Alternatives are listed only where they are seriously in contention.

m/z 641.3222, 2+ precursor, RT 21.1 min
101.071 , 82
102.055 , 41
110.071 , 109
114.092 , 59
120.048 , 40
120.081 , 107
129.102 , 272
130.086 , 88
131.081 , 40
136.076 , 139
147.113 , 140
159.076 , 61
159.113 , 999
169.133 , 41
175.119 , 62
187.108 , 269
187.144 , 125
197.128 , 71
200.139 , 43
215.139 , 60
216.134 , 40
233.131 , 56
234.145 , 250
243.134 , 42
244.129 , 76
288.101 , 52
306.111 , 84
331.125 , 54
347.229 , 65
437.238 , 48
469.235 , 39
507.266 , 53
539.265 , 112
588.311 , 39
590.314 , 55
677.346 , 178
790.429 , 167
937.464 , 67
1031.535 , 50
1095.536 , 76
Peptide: SVGTM(ox)LSNEISK (0.99)
Modified residues: oxidation on M5
Chemical formula: C52H92N14O21S
Precursor mass error: +1.3 ppm
Intensity explained: 77%
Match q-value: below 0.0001
Protein's organism: Aliivibrio salmonicida
Ions assigned: immonium E = 102.06, y1-H2O = 129.10, y1-NH3 = 130.09, GT-CO internal = 131.08, y1 = 147.11, GT internal = 159.08, a2 = 159.11, b2 = 187.11, EI-CO internal = 215.14, a3 = 216.13, y2 = 234.15, EI internal = 243.13, b3 = 244.13, GTM(ox)-H2O internal = 288.10, GTM(ox) internal = 306.11, SNE internal = 331.13, y3 = 347.23, y8-CH4SO 2+ = 437.24, y8 2+ = 469.24, y10-H2O 2+ = 539.27, y5 = 590.31, y6 = 677.35, y7 = 790.43, y8 = 937.46, y10-CH4SO = 1031.54, y10 = 1095.54

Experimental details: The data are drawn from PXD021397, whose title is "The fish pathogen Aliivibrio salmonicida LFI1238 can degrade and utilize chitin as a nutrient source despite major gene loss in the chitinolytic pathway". Organism: Aliivibrio salmonicida LFI1238. Experimental condition: strain: LFI1238; medium: minimal medium with 1% beta-chitin as sole carbon source; time: mid-exponential phase. Digest: trypsin. The fragmentation method was HCD, and the measurements were made on Q Exactive.